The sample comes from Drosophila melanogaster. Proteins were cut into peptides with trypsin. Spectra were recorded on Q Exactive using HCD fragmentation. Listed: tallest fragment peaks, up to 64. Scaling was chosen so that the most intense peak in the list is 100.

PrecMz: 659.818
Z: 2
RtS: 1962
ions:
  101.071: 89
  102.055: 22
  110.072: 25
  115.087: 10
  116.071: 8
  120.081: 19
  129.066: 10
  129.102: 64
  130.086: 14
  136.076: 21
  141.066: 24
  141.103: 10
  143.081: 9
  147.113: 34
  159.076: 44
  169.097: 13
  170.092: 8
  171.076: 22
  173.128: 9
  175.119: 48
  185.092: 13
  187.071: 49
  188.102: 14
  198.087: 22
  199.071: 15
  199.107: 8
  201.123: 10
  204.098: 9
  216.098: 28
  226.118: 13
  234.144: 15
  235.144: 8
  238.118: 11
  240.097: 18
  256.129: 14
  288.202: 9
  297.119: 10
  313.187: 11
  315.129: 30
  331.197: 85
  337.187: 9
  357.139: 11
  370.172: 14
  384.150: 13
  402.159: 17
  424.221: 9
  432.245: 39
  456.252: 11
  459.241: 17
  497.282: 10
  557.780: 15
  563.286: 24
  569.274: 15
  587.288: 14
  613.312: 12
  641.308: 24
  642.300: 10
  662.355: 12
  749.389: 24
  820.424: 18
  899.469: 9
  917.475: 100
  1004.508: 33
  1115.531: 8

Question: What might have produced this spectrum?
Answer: GEQSPASVMTPSK (99%)

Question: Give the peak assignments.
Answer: y1 = 147.113; y2 = 234.144; y3 = 331.197; y4 = 432.245; y5 = 563.286; y6 = 662.355; y7 = 749.389; y8 = 820.424; y9 = 917.475; y9++ = 459.241; y10 = 1004.508; b2 = 187.071; b3 = 315.129; b4 = 402.159; y1-H2O = 129.102; y1-NH3 = 130.086; y3-H2O = 313.187; y9-H2O = 899.469; y11-NH3 = 1115.531; y11-H2O++ = 557.780; b3-H2O = 297.119; b4-H2O = 384.150; a2 = 159.076; int(PA-CO) = 141.103; int(PA) = 169.097; int(SP) = 185.092; int(QS-CO) = 188.102; int(QS-H2O) = 198.087; int(TP) = 199.107; int(QS) = 216.098; int(SPA-H2O) = 238.118; int(SPA) = 256.129; int(PASVMT) = 587.288; immonium Q = 101.071; immonium E = 102.055

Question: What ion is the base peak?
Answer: The peak at m/z 917.475 is the ion y9, which here means the last 9 residues (PASVMTPSK), charge 1+.

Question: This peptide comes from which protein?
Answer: FACT complex subunit spt16 (dre4, Q8IRG6), residues 411 to 423.